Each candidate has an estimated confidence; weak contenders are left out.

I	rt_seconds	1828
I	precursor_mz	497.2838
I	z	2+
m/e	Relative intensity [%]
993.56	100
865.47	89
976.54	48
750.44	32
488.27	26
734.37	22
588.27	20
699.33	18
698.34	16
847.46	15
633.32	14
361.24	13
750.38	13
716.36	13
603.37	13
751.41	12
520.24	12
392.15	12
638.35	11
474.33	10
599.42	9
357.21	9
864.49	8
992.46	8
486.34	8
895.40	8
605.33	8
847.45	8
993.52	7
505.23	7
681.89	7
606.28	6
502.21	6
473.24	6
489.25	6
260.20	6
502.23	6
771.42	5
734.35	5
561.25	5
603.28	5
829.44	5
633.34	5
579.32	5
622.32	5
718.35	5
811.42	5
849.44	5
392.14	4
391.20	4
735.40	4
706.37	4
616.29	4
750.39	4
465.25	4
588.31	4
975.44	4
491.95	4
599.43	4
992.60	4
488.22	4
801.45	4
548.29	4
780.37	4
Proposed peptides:
* KDFEITIK - firm, 99%
Formula: C46H76N10O14
Matched intensity: 55%
Bonds covered: 7 of 7
Source protein: Biotin carboxyl carrier protein of acetyl-CoA carboxylase (accB, A0A3M7L821)
Organism: Chryseobacterium nematophagum
Precursor neutral mass: 992.553 Da
Stretches of unproven order: none
Matched peaks: y2+ = 260.20; y3+ = 361.24; b3+ = 391.20; internal DFE = 392.15; y4+ = 474.33; precursor-H2O++ = 488.27; b4-H2O+ = 502.23; internal DFEI = 505.23; b4+ = 520.24; y5+ = 603.37; a5+ = 605.33; b5-NH3+ = 616.29; b5+ = 633.32; b6-H2O+ = 716.36; b6+ = 734.37; y6+ = 750.44; b7-H2O+ = 829.44; b7+ = 847.46; y7+ = 865.47; precursor+ = 993.56

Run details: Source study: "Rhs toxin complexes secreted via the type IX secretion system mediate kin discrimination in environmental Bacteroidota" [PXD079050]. The sample originates from Chryseobacterium nematophagum. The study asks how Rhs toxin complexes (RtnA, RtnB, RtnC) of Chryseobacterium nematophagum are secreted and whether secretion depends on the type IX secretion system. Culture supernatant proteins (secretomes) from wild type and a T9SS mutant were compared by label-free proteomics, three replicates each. The proteins were cleaved with trypsin. Measurements were performed with timsTOF HT as the instrument.